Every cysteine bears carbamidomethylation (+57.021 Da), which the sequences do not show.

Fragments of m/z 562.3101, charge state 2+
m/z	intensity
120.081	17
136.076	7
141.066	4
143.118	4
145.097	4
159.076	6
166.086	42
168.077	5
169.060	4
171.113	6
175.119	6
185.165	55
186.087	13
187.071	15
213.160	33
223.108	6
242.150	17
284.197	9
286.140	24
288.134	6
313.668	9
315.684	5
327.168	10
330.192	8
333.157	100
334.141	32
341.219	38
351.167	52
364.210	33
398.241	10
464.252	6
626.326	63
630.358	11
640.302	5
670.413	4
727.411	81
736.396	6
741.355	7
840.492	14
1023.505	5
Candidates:
1. LGLVDPPAGER | probable
Mods: none; Elemental formula: C49H82N14O16; Theoretical neutral mass: 1122.6033 Da; Mass error: +2.1 ppm; Share of listed intensity explained: 13%; Bond coverage: 5 of 10; Protein's organism: Mycobacterium tuberculosis; Observed mass: 1122.606 Da
Annotated peaks:
- 143.118: a2
- 171.113: b2
- 175.119: y1
- 284.197: b3
- 313.668: y6^2
- 626.326: y6
- 741.355: y7

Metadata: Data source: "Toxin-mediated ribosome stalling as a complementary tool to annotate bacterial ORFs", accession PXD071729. The sample material stems from Mycobacterium tuberculosis H37Rv. Proteins were subjected to digestion with trypsin. Instrument for these spectra: Orbitrap Eclipse.